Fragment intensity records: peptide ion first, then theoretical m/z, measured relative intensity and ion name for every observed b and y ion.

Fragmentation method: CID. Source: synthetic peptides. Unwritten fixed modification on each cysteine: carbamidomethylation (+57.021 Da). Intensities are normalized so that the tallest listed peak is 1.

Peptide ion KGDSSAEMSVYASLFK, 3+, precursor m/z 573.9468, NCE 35
mz:294.1812 int:0.060 (y2)
mz:364.7025 int:0.150 (y6^2+)
mz:403.6711 int:0.030 (b8^2+)
mz:407.2653 int:0.050 (y3)
mz:414.2367 int:0.090 (y7^2+)
mz:447.1871 int:0.150 (b9^2+)
mz:457.7527 int:0.080 (y8^2+)
mz:475.2147 int:0.030 (b5)
mz:494.2973 int:0.290 (y4)
mz:496.7213 int:0.300 (b10^2+)
mz:523.2729 int:0.030 (y9^2+)
mz:546.2518 int:0.140 (b6)
mz:565.3344 int:0.320 (y5)
mz:578.2530 int:0.020 (b11^2+)
mz:613.7715 int:0.230 (b12^2+)
mz:657.2875 int:0.070 (b13^2+)
mz:675.2944 int:0.110 (b7)
mz:710.3448 int:0.030 (y13^2+)
mz:713.8296 int:0.030 (b14^2+)
mz:728.3978 int:1.000 (y6)
mz:787.3638 int:0.150 (b15^2+)
mz:806.3349 int:0.070 (b8)
mz:827.4662 int:0.100 (y7)
mz:893.3669 int:0.110 (b9)
mz:914.4982 int:0.070 (y8)
mz:992.4354 int:0.120 (b10)

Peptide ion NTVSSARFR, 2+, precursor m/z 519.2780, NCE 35
mz:175.1190 int:0.438 (y1)
mz:216.0979 int:0.750 (b2)
mz:315.1663 int:0.312 (b3)
mz:318.6824 int:0.125 (y5^2+)
mz:322.1874 int:0.438 (y2)
mz:362.1985 int:0.312 (y6^2+)
mz:402.1983 int:0.125 (b4)
mz:411.7327 int:0.812 (y7^2+)
mz:462.2565 int:0.500 (y8^2+)
mz:478.2885 int:0.125 (y3)
mz:489.2303 int:0.312 (b5)
mz:549.3256 int:0.188 (y4)
mz:636.3576 int:0.312 (y5)
mz:716.3686 int:0.500 (b7)
mz:723.3896 int:1.000 (y6)
mz:822.4581 int:0.312 (y7)
mz:863.4370 int:0.500 (b8)

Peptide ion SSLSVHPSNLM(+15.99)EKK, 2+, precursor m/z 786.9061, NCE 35
mz:275.2078 int:0.040 (y2)
mz:288.1554 int:0.040 (b3)
mz:375.1874 int:0.020 (b4)
mz:398.2034 int:0.010 (b8^2+)
mz:404.2504 int:0.010 (y3)
mz:474.2558 int:0.070 (b5)
mz:481.7524 int:0.010 (y8^2+)
mz:511.7669 int:0.010 (b10^2+)
mz:550.2819 int:0.100 (y9^2+)
mz:551.2858 int:0.060 (y4)
mz:585.2846 int:0.030 (b11^2+)
mz:611.3148 int:0.420 (b6)
mz:643.3321 int:0.100 (y11^2+)
mz:649.8059 int:0.030 (b12^2+)
mz:664.3698 int:0.030 (y5)
mz:699.8741 int:0.070 (y12^2+)
mz:708.3675 int:0.050 (b7)
mz:713.8534 int:0.080 (b13^2+)
mz:743.3901 int:0.120 (y13^2+)
mz:778.4128 int:0.440 (y6)
mz:865.4448 int:0.080 (y7)
mz:909.4424 int:0.020 (b9)
mz:962.4976 int:1.000 (y8)
mz:1022.5266 int:0.040 (b10)
mz:1099.5564 int:0.280 (y9)
mz:1169.5619 int:0.050 (b11)
mz:1198.6249 int:0.030 (y10)
mz:1285.6569 int:0.040 (y11)
mz:1298.6045 int:0.160 (b12)
mz:1398.7410 int:0.030 (y12)
mz:1426.6995 int:0.070 (b13)

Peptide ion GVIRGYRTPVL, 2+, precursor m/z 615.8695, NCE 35
mz:270.1812 int:0.125 (b3)
mz:328.2231 int:0.167 (y3)
mz:401.7378 int:0.625 (b7^2+)
mz:426.2823 int:0.375 (b4)
mz:429.2708 int:0.333 (y4)
mz:452.2616 int:0.375 (b8^2+)
mz:481.2825 int:0.125 (y8^2+)
mz:483.3038 int:0.292 (b5)
mz:500.7880 int:0.083 (b9^2+)
mz:537.8246 int:0.375 (y9^2+)
mz:550.3222 int:0.917 (b10^2+)
mz:585.3719 int:0.167 (y5)
mz:587.3588 int:0.500 (y10^2+)
mz:646.3671 int:0.125 (b6)
mz:748.4352 int:0.125 (y6)
mz:802.4683 int:0.167 (b7)
mz:805.4567 int:1.000 (y7)

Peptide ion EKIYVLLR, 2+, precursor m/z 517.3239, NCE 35
mz:175.1190 int:0.050 (y1)
mz:258.1448 int:0.120 (b2)
mz:288.2030 int:0.130 (y2)
mz:317.1840 int:0.030 (b5^2+)
mz:371.2289 int:0.350 (b3)
mz:388.7551 int:0.030 (y6^2+)
mz:401.2871 int:0.460 (y3)
mz:430.2680 int:0.230 (b7^2+)
mz:452.8026 int:0.240 (y7^2+)
mz:500.3555 int:0.470 (y4)
mz:534.2922 int:0.040 (b4)
mz:633.3607 int:0.030 (b5)
mz:663.4188 int:1.000 (y5)
mz:746.4447 int:0.020 (b6)
mz:776.5029 int:0.970 (y6)
mz:859.5287 int:0.020 (b7)

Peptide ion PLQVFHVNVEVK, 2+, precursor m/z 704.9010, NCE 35
mz:211.1441 int:0.030 (b2)
mz:246.1812 int:0.140 (y2)
mz:339.2027 int:0.300 (b3)
mz:375.2238 int:0.260 (y3)
mz:411.2371 int:0.020 (b7^2+)
mz:412.7349 int:0.020 (y7^2+)
mz:438.2711 int:0.170 (b4)
mz:468.2585 int:0.020 (b8^2+)
mz:474.2922 int:0.090 (y4)
mz:486.2691 int:0.120 (y8^2+)
mz:517.7927 int:0.040 (b9^2+)
mz:535.8033 int:0.050 (y9^2+)
mz:582.3140 int:0.340 (b10^2+)
mz:585.3395 int:0.140 (b5)
mz:588.3351 int:0.210 (y5)
mz:599.8326 int:0.110 (y10^2+)
mz:631.8482 int:0.110 (b11^2+)
mz:656.3746 int:0.190 (y11^2+)
mz:687.4036 int:1.000 (y6)
mz:722.3984 int:0.160 (b6)
mz:821.4669 int:0.230 (b7)
mz:824.4625 int:0.560 (y7)
mz:935.5098 int:0.140 (b8)
mz:971.5309 int:0.780 (y8)
mz:1034.5781 int:0.240 (b9)
mz:1070.5994 int:0.330 (y9)
mz:1163.6207 int:0.600 (b10)
mz:1198.6578 int:0.310 (y10)
mz:1262.6892 int:0.350 (b11)
mz:1311.7419 int:0.020 (y11)

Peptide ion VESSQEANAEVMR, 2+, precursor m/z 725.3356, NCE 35
mz:229.1183 int:0.162 (b2)
mz:306.1594 int:0.324 (y2)
mz:316.1503 int:0.108 (b3)
mz:403.1823 int:0.054 (b4)
mz:405.2278 int:0.514 (y3)
mz:524.2480 int:0.135 (y9^2+)
mz:531.2409 int:0.297 (b5)
mz:534.2704 int:0.622 (y4)
mz:567.7640 int:0.054 (y10^2+)
mz:605.3076 int:0.487 (y5)
mz:611.2800 int:0.892 (y11^2+)
mz:660.2835 int:0.703 (b6)
mz:675.8013 int:0.216 (y12^2+)
mz:719.3505 int:0.514 (y6)
mz:731.3206 int:0.027 (b7)
mz:790.3876 int:1.000 (y7)
mz:845.3635 int:0.189 (b8)
mz:916.4007 int:0.297 (b9)
mz:919.4302 int:0.892 (y8)
mz:1045.4432 int:0.324 (b10)
mz:1047.4888 int:0.378 (y9)
mz:1134.5208 int:0.243 (y10)
mz:1144.5117 int:0.324 (b11)
mz:1221.5529 int:0.567 (y11)
mz:1275.5521 int:0.162 (b12)

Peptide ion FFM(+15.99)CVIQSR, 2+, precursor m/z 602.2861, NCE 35
mz:175.1190 int:0.020 (y1)
mz:262.1510 int:0.270 (y2)
mz:295.1441 int:0.140 (b2)
mz:390.2096 int:0.610 (y3)
mz:442.1795 int:0.200 (b3)
mz:455.2177 int:1.000 (y7^2+)
mz:503.2936 int:0.820 (y4)
mz:528.7519 int:0.330 (y8^2+)
mz:701.2786 int:0.360 (b5)
mz:762.3927 int:0.900 (y6)
mz:814.3626 int:0.350 (b6)
mz:909.4281 int:0.700 (y7)
mz:942.4212 int:0.250 (b7)
mz:1029.4532 int:0.060 (b8)
mz:1056.4965 int:0.020 (y8)